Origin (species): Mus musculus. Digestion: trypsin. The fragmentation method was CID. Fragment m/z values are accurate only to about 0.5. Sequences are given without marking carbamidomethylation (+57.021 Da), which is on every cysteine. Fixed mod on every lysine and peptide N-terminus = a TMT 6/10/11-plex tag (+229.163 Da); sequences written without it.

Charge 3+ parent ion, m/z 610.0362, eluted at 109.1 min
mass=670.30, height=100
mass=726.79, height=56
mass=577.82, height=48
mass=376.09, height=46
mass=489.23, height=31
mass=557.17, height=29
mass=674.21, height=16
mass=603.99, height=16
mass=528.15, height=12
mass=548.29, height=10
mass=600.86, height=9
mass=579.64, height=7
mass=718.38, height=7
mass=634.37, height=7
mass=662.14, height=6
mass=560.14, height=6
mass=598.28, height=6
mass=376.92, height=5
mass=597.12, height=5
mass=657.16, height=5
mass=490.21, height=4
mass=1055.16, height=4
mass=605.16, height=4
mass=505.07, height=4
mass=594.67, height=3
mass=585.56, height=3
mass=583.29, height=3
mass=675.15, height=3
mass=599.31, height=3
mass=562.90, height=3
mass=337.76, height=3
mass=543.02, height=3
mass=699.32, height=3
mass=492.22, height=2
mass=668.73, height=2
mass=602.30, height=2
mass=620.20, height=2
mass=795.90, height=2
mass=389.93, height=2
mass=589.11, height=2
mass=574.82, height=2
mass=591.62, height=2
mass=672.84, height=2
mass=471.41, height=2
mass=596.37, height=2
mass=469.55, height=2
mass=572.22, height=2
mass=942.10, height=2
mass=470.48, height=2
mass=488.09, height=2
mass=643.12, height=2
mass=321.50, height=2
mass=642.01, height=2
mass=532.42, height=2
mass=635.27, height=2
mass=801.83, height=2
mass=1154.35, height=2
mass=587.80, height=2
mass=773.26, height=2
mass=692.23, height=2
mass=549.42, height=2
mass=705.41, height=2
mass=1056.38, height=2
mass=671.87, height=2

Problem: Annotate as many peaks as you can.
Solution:
y1 376.09
y2 489.23
y3 560.14
y4 674.21
b7++ 528.15
b8++ 577.82
b10++ 670.30
b11++ 726.79
y8-NH3++ or y8-H2O++ 557.17
precursor-H2O+++ 603.99
y1 iso1 376.92
y2 iso1 490.21
y4 iso1 675.15

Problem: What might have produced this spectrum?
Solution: {"ILNQDELVNALK": "high, 99%"}

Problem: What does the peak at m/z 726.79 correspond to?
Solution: m/z 726.79 = b11++; the first 11 residues (ILNQDELVNAL), charge 2+.

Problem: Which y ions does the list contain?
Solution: y1, y2, y3 and y4.

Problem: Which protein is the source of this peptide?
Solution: EGF domain-specific O-linked N-acetylglucosamine transferase (Eogt, Q8BYW9), residues 379 to 390.